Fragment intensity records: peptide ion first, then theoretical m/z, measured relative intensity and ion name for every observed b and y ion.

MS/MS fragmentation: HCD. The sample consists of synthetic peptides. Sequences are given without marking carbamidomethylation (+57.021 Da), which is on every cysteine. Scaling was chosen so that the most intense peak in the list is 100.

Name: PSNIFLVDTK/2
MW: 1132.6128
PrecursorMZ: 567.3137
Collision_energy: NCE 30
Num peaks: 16
147.113 35 y_1
185.092 38 b_2
248.160 84 y_2
299.135 62 b_3
363.187 34 y_3
412.219 35 b_4
462.256 29 y_4
559.287 19 b_5
575.340 36 y_5
672.372 32 b_6
722.408 100 y_6
771.440 9 b_7
835.492 27 y_7
886.467 15 b_8
949.535 69 y_8
1036.567 92 y_9

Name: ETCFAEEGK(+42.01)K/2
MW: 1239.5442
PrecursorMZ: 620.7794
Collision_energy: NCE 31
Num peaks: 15
147.113 11 y_1
231.098 6 b_2
317.218 12 y_2
374.240 36 y_3
391.128 7 b_3
425.719 2 y_7++
503.282 34 y_4
505.734 10 y_8++
556.258 1 y_9++
609.234 1 b_5
632.325 47 y_5
703.362 100 y_6
850.430 60 y_7
1010.461 27 y_8
1111.509 1 y_9

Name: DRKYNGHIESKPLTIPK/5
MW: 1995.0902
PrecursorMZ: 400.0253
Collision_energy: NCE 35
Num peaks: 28
122.586 2 y_2++
147.113 38 y_1
244.166 100 y_2
272.135 5 b_2
282.150 13 b_4++
291.144 5 b_7+++
334.721 5 y_6++
339.172 1 b_5++
357.250 5 y_3
371.853 6 b_9+++
400.863 2 b_10+++
436.212 81 b_7++
443.562 2 b_11+++
458.297 5 y_4
475.913 3 b_12+++
492.754 17 b_8++
513.607 2 b_13+++
532.963 1 y_14+++
547.290 2 b_14+++
557.275 11 b_9++
571.381 2 y_5
575.661 1 y_15+++
600.791 9 b_10++
664.839 5 b_11++
668.434 4 y_6
677.337 2 b_5
734.358 3 b_6
871.417 3 b_7

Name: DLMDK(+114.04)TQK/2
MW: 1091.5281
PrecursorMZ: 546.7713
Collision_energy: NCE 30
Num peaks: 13
147.113 17 y_1
229.118 54 b_2
275.171 5 y_2
360.159 4 b_3
376.219 15 y_3
432.716 30 y_6++
475.186 3 b_4
489.258 4 y_7++
618.357 21 y_4
717.324 2 b_5
733.384 72 y_5
818.371 1 b_6
864.424 100 y_6

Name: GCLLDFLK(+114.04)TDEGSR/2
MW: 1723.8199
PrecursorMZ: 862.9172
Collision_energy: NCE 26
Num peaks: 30
175.119 7 y_1
218.059 44 b_2
262.151 5 y_2
319.172 21 y_3
331.143 93 b_3
444.228 23 b_4
448.215 28 y_4
510.259 2 y_8++
559.254 22 b_5
563.242 26 y_5
583.794 7 y_9++
641.307 11 y_10++
664.290 90 y_6
697.849 32 y_11++
706.323 29 b_6
754.391 36 y_12++
819.407 28 b_7
834.406 18 y_13++
906.428 100 y_7
1019.512 63 y_8
1061.545 31 b_8
1162.593 8 b_9
1166.580 61 y_9
1277.620 9 b_10
1281.607 93 y_10
1394.691 32 y_11
1406.662 7 b_11
1463.683 1 b_12
1507.775 9 y_12
1550.716 1 b_13

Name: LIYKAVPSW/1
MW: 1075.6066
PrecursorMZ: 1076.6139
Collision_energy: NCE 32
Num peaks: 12
205.097 2 y_1
227.175 23 b_2
292.129 3 y_2
389.182 18 y_3
390.239 13 b_3
488.250 5 y_4
518.334 25 b_4
589.371 100 b_5
687.382 5 y_6
688.439 88 b_6
785.492 3 b_7
850.446 3 y_7